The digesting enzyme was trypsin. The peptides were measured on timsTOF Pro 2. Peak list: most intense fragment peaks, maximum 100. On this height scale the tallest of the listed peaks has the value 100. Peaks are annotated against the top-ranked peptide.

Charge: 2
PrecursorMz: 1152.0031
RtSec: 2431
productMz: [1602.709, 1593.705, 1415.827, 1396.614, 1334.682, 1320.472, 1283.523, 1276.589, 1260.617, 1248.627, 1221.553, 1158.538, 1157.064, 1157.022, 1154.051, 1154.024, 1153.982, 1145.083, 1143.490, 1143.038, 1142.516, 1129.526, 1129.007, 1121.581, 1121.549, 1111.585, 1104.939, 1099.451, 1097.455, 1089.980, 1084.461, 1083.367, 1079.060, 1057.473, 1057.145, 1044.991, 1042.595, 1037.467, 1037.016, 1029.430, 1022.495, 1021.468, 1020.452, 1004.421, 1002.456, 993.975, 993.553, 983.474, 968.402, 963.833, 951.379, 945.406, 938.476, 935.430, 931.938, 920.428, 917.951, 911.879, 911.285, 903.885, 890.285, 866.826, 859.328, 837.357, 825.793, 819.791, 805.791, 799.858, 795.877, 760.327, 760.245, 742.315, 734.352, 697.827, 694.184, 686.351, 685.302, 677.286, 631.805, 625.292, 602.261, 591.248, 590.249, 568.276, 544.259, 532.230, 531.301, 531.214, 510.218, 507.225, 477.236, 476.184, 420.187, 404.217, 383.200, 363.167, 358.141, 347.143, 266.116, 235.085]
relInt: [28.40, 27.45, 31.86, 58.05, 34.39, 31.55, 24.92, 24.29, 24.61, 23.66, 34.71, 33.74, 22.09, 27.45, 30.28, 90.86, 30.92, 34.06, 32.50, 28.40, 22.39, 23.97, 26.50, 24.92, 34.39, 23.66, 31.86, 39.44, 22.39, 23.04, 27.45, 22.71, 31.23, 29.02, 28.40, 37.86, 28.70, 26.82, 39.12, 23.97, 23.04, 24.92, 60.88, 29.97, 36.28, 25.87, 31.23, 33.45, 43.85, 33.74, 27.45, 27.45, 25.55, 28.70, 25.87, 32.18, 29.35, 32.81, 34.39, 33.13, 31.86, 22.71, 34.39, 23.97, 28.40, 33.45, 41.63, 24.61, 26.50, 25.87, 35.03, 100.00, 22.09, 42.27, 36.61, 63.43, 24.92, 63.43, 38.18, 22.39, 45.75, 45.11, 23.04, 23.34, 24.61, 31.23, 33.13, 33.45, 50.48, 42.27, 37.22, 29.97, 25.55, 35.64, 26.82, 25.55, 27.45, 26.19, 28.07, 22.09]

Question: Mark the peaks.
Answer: y5 = 590.249 | y6 +S = 677.286 | y8 +QY = 968.402 | y9 +E = 1097.455 | y10 +W = 1283.523 | y11 +L = 1396.614 | b4 = 531.214 | b5 +A = 602.261 | b7 +TG = 760.327 | y8-NH3 = 951.379 | b6-H2O = 685.302 | b7-H2O = 742.315 | b9-H2O = 1002.456 | p-NH3^2 = 1143.490

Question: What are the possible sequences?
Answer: [Gln->pyro-Glu]-QQYQATGFLWEQYSDQDGR
Assignment confidence: 99%
Other contenders: none in contention